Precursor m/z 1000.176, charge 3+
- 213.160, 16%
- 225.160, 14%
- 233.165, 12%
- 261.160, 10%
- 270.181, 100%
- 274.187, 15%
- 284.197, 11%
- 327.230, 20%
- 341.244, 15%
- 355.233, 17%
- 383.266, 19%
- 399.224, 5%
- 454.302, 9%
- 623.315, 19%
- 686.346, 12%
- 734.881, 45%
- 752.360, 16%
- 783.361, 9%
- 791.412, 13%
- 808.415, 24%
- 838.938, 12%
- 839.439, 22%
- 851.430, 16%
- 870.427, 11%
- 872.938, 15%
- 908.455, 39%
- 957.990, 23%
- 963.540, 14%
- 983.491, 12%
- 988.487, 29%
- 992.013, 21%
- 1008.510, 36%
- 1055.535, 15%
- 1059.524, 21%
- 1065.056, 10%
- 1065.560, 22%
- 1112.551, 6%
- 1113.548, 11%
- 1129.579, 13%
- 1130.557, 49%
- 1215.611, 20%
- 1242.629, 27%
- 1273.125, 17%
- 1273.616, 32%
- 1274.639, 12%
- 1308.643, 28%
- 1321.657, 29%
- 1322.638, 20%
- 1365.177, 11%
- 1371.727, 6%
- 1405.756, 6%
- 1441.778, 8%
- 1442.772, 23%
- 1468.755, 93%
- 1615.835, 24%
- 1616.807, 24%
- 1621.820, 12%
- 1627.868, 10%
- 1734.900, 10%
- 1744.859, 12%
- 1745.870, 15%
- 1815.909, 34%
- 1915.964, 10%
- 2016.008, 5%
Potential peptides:
- AVVLADGDELTVAEFPQIAAHVEGYEVR (99%)
Chemical formula: C134H208N34O44
Observed mass: 2997.506 Da
Stretches of unproven order: A1-V3, G7-D8, P16-I18, G24-E26, V27-R28
Fragment ions: 274.187 y2 | 623.315 y5 | 752.360 y6 | 851.430 y7 | 988.487 y8 | 1059.524 y9 | 1130.557 y10 | 1468.755 y13 | 734.881 y13^2 | 1615.835 y14 | 808.415 y14^2 | 1744.859 y15 | 872.938 y15^2 | 1815.909 y16 | 908.455 y16^2 | 957.990 y17^2 | 2016.008 y18 | 1008.510 y18^2 | 1065.056 y19^2 | 1129.579 y20^2 | 1215.611 y22^2 | 1273.125 y23^2 | 1308.643 y24^2 | 1365.177 y25^2 | 270.181 b3 | 383.266 b4 | 454.302 b5 | 870.427 b9 | 1112.551 y10-18 | 213.160 VL internal | 284.197 VLA internal | 399.224 VLAD internal | 1065.560 y19^2+i | 1273.616 y23^2+i | 1745.870 y15+i

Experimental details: Organism: Methylocystis hydrogenophila. Proteins were digested with trypsin. The instrument used was Q Exactive.